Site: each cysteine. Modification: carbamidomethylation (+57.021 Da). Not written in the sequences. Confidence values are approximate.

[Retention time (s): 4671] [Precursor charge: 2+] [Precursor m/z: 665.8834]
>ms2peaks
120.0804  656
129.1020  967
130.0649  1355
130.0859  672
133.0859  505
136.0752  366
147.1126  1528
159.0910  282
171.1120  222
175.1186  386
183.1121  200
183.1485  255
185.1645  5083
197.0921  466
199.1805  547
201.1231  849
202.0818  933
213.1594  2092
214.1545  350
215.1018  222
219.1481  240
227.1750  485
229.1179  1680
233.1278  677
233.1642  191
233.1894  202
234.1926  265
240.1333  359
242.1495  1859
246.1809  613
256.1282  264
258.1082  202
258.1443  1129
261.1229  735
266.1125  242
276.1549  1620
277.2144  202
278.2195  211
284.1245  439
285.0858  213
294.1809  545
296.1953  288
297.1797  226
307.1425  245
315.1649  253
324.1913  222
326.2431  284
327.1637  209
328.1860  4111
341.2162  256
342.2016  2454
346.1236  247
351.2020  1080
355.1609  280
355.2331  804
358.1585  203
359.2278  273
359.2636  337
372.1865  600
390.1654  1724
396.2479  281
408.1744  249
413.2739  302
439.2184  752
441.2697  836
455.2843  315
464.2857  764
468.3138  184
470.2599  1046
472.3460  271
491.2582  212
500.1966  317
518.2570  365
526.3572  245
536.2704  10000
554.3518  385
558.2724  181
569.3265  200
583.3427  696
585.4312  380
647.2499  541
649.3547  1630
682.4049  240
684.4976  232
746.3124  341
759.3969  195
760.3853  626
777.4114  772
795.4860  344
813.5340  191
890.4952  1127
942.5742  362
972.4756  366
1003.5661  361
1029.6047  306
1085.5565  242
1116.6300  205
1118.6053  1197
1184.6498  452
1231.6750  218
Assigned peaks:
- y1, 147.1126
- y2, 276.1549
- y3, 439.2184
- y4, 536.2704
- y5, 649.3547
- y6, 777.4114
- y7, 890.4952
- y8, 1003.5661
- y9, 1118.6053
- y10, 1231.6750
- b2, 213.1594
- b3, 328.1860
- b4, 441.2697
- b5, 554.3518
- b6, 682.4049
- b7, 795.4860
- b10, 1184.6498
- y1-18, 129.1020
- y1-17, 130.0859
- y2-18, 258.1443
- y4-18, 518.2570
- y6-18, 759.3969
- y6-17, 760.3853
- a2, 185.1645
- a4, 413.2739
- a5, 526.3572
- int. LL-28, 199.1805
- int. LD-28, 201.1231
- int. LQ-28, 214.1545
- int. LL, 227.1750
- int. LD, 229.1179
- int. PY-28, 233.1278
- int. LQ, 242.1495
- int. PY, 261.1229
- int. LDL, 342.2016
- int. LLQ, 355.2331
- int. PYE, 390.1654
- int. LDLL, 455.2843
- int. LLQI, 468.3138
- int. DLLQ, 470.2599
- Imm-Y, 136.0752
Interpretation: VLDLLQIPYEK
Posterior probability: 99%
PTMs: none
Elemental formula: C63H103N13O18
Monoisotopic mass: 1329.7544 Da
Mass error: -1.6 ppm
Share of listed intensity explained: 71%
Cleavages seen: 10 of 10
Protein match: Inositol 1,4,5-trisphosphate-gated calcium channel ITPR2 (ITPR2, Q14571)
Position in protein: 1216-1226
Measured neutral mass: 1329.752 Da

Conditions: This one is from Homo sapiens. Peptides were fragmented with HCD.